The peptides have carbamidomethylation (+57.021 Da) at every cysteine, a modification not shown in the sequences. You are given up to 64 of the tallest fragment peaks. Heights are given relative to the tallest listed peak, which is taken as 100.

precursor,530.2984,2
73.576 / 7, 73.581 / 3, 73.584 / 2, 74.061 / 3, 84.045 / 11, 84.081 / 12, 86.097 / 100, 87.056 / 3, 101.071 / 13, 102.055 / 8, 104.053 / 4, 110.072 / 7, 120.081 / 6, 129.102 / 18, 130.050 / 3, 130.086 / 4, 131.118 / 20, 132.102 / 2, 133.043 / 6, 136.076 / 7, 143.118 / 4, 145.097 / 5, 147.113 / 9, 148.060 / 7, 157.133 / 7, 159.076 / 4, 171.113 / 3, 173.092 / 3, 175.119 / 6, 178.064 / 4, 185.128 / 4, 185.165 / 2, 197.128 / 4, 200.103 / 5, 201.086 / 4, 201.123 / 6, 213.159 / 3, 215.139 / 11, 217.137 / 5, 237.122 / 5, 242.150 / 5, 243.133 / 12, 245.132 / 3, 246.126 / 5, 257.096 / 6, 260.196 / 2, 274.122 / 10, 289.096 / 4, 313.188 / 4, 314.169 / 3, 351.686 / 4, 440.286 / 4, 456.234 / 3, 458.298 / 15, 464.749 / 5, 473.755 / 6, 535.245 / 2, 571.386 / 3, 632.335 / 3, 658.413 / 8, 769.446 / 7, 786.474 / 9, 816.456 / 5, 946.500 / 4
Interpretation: ICQSLPTLK
Posterior probability: 0.99
Could also be: n/a
Elemental formula: C46H82N12O14S
Calculated mass: 1058.5794 Da
Mass error: +2.7 ppm
Share of listed intensity explained: 59%
Bonds covered: 7 of 8
Source protein: Nicotinate phosphoribosyltransferase (NEMVEDRAFT_v1g89511, A7RQ43)
Residues: 486-494
Order not fixed by the main ion series: P6-T7
Assignments: immonium T 74.061 | immonium Q-NH3 84.045 | immonium K-NH3 84.081 | immonium L/I 86.097 | immonium Q 101.071 | y1-H2O 129.102 | y1-NH3 130.086 | immonium C(cam) 133.043 | y1 147.113 | int. TL-H2O 197.128 | int. SL 201.123 | int. TL 215.139 | a2 246.126 | y2 260.196 | b2 274.122 | int. CQ 289.096 | y4-H2O 440.286 | y4 458.298 | y8-H2O++ 464.749 | y8++ 473.755 | y5 571.386 | y6 658.413 | y7-NH3 769.446 | y7 786.474 | y8 946.500

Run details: The sample was obtained from Nematostella vectensis. Enzyme: trypsin. The mass spectrometer used was Q Exactive, with HCD as the fragmentation method.